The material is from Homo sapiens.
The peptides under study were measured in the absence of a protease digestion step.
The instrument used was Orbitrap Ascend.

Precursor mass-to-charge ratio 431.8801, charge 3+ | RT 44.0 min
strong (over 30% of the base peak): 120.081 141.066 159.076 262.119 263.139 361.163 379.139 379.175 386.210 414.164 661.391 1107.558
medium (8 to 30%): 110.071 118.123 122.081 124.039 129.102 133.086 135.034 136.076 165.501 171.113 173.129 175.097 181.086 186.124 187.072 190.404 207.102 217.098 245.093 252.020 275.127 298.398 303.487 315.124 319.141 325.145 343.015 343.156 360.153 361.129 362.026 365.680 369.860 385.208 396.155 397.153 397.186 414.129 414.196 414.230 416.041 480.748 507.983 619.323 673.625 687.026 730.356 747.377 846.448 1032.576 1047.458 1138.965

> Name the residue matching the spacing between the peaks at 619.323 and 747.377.
Difference 128.054, in line with glutamine (Q) (residue mass 128.059).

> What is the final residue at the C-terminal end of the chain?
That is tyrosine (Y).

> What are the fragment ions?
m/z 110.071: imm(H)
m/z 120.081: imm(F)
m/z 136.076: imm(Y)
m/z 159.076: a2
m/z 187.072: b2
m/z 319.141: y2
m/z 365.680: y6-NH3++
m/z 369.860: y9+++
m/z 480.748: y8++
m/z 619.323: y5
m/z 730.356: y6-NH3
m/z 747.377: y6
m/z 846.448: y7
m/z 1107.558: y9

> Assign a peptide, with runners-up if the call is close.
GEFNVQTAKHY
Confidence: firm
Alternative assignments: none in contention